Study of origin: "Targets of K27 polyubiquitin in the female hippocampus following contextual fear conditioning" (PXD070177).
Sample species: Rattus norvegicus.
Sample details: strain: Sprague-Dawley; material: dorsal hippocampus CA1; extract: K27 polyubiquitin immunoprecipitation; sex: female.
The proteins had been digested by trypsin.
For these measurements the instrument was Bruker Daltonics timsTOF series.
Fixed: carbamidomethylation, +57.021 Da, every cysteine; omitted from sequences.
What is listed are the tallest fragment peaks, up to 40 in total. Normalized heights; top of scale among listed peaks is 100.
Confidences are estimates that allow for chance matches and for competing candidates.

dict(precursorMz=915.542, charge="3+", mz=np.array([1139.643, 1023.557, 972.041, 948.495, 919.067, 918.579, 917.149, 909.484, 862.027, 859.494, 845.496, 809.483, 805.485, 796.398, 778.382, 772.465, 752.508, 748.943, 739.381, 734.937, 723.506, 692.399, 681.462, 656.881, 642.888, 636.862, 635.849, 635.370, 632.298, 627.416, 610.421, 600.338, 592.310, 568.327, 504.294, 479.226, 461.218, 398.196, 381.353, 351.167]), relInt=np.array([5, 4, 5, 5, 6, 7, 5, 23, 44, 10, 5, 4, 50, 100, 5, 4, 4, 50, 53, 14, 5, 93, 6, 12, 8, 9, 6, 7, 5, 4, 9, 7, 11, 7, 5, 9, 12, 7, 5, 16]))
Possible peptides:
  VQDAFAAAKLLALALIILLGFIQM[Oxidation]GK, probability 99%
Modifications: oxidation on M24; Elemental formula: C130H218N30O32S; Theoretical neutral mass: 2743.6074 Da; Share of listed intensity explained: 76%; Cleavages seen: 13 of 25; Species: Rattus norvegicus; Measured neutral mass: 2743.604 Da; Order not fixed by the main ion series: V1-A6, A7-A12, M24-K26
Peaks accounted for:
- y3, 351.167
- y4, 479.226
- y5, 592.310
- y6, 739.381
- y7, 796.398
- y8, 909.484
- y10++, 568.327
- b6, 632.298
- b12++, 600.338
- b13++, 656.881
- b14++, 692.399
- b15++, 748.943
- b16++, 805.485
- b17++, 862.027
- y4-H2O, 461.218